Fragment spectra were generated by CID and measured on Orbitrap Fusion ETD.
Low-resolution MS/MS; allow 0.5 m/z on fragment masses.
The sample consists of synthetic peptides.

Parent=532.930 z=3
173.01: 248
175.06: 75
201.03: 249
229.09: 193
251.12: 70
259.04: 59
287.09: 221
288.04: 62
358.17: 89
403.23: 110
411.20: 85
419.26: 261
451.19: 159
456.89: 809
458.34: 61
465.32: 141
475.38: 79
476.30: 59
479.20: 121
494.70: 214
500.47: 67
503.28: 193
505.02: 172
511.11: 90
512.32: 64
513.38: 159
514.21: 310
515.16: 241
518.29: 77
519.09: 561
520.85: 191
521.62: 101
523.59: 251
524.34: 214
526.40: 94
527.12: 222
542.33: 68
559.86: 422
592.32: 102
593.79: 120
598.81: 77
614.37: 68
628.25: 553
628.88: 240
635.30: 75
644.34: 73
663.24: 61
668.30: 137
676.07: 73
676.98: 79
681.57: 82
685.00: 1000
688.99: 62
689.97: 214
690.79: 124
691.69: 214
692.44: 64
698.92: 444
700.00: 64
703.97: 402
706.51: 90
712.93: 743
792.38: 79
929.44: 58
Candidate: DILHLAEHQETHPG
Match probability: 0.99
Modified residues: none
Explained intensity: 44%
Bond coverage: 10 of 13
Observed mass: 1595.768 Da
Termini: one end was not made by the enzyme
Fragment matches:
685.00 → y12^2
712.93 → b12^2
628.25 → y11^2
559.86 → y10^2
703.97 → b12-18^2
201.03 → a2
173.01 → y2
527.12 → parent-18^3
229.09 → b2
503.28 → y9^2
465.32 → b8^2
668.30 → y6
479.20 → b4
593.79 → b10^2
403.23 → y7^2
592.32 → b5
411.20 → y4
792.38 → b7
644.34 → b11^2
663.24 → b6
929.44 → b8